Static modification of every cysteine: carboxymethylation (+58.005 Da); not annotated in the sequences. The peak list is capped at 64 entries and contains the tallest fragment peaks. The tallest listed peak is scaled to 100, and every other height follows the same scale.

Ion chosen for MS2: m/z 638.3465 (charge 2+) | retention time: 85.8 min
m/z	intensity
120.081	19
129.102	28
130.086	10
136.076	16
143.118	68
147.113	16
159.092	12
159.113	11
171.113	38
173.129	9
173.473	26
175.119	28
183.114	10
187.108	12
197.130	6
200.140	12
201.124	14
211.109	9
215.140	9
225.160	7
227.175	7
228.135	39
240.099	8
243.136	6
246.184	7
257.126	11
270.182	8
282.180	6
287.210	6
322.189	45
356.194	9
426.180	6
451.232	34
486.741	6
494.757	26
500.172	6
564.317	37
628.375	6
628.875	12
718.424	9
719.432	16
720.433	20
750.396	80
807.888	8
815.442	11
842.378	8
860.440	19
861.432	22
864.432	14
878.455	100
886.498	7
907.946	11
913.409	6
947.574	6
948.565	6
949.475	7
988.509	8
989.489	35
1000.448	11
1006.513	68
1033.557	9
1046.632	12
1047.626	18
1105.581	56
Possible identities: {"AVVQQWLEFR": 0.99}
Molecular formula: C60H90N16O15
Calculated mass: 1274.6772 Da
Mass error: +1.0 ppm
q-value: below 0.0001
Precursor neutral mass: 1274.678 Da
Order not shown by the fragments: A1-V2
Ion assignments: y1 +R = 175.119; y2 +F = 322.189; y3 +E = 451.232; y4 +L = 564.317; y5 +W = 750.396; y6 +Q = 878.455; y7 +Q = 1006.513; y8 +V = 1105.581; b2 +AV = 171.113; b3 +V = 270.182; y6-18 = 860.440; y6-17 = 861.432; y7-18 = 988.509; y7-17 = 989.489; y7-18^2+ = 494.757; a2 = 143.118; internal VQ-28 = 200.140; internal LE-28 = 215.140; internal VQ = 228.135; internal LE = 243.136; internal QQ = 257.126; internal VQQ = 356.194; immonium F = 120.081; immonium W = 159.092

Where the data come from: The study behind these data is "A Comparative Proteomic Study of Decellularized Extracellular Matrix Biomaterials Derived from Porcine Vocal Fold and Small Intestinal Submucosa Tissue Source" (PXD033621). Derived from Sus scrofa. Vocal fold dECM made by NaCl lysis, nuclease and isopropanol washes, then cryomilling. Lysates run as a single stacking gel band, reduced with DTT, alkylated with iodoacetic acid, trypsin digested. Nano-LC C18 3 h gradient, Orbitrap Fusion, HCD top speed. The sample was digested using trypsin. Instrument | Orbitrap Fusion.